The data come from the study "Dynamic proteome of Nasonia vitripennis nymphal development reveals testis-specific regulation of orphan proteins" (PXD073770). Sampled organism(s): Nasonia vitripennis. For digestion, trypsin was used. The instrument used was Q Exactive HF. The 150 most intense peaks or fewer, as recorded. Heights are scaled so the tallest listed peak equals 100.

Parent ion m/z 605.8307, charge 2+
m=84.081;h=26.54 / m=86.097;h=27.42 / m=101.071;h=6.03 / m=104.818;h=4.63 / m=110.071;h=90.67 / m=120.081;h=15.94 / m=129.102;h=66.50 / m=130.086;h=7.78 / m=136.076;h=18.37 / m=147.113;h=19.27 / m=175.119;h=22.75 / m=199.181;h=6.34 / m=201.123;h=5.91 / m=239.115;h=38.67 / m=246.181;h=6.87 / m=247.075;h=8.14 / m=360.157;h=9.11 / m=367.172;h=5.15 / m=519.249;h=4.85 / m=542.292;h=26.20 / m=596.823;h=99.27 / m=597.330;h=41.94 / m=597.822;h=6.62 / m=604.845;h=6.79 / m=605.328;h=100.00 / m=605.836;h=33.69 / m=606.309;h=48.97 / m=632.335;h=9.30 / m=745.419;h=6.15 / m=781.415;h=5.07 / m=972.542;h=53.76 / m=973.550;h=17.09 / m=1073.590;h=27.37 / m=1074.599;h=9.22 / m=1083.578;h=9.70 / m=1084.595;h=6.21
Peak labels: 86.097 [immonium L/I], 101.071 [immonium Q], 110.071 [immonium H], 175.119 [y1], 201.123 [internal-LS], 239.115 [b2], 367.172 [b4], 519.249 [y4], 596.823 [parent-18^2], 597.330 [parent-18^2 M+1], 632.335 [y5], 745.419 [y6], 972.542 [y9], 973.550 [y9 M+1], 1073.590 [y10], 1074.599 [y10 M+1]
Sequence: HTGAVLLSQER
Confidence: firm, 99%
Formula: C51H87N17O17 | Calculated mass: 1209.6466 Da | Mass error: +0.2 ppm | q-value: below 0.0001 | Organism: Nasonia vitripennis